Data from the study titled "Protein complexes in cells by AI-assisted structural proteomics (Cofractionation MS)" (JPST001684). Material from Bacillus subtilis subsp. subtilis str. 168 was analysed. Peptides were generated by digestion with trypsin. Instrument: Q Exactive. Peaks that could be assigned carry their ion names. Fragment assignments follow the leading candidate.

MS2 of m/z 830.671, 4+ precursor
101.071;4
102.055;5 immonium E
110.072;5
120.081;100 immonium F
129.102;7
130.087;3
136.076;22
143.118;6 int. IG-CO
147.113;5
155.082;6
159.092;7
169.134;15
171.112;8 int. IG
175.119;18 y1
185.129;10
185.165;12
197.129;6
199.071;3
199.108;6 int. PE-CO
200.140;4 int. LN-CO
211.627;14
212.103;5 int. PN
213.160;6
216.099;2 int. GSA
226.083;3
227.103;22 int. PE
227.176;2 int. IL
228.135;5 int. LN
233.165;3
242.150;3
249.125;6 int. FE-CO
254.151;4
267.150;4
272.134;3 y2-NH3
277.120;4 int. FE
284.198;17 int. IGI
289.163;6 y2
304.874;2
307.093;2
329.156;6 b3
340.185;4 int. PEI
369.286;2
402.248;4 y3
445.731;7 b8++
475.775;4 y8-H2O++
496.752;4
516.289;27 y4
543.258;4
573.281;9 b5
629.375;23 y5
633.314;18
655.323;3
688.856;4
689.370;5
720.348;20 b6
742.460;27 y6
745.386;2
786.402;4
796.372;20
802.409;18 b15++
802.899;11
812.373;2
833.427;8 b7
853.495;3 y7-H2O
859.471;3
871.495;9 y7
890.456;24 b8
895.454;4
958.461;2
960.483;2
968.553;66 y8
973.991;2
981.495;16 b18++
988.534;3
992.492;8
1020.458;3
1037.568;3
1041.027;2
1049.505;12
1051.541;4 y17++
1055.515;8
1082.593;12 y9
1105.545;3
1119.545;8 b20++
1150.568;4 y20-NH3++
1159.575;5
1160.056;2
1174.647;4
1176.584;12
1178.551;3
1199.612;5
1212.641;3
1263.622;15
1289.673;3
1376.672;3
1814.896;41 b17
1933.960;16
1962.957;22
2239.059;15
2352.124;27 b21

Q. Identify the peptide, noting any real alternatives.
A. {"RGDMIFIGIGSANRDPNFFENPEILNINR": "99%"}

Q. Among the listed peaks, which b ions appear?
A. b3, b5, b6, b7, b8, b15, b17, b18, b20 and b21.

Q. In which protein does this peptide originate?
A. Polyketide biosynthesis cytochrome P450 PksS (pksS, O31785), residues 309 to 337.

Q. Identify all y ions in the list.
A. y1, y2, y3, y4, y5, y6, y7, y8, y9 and y17.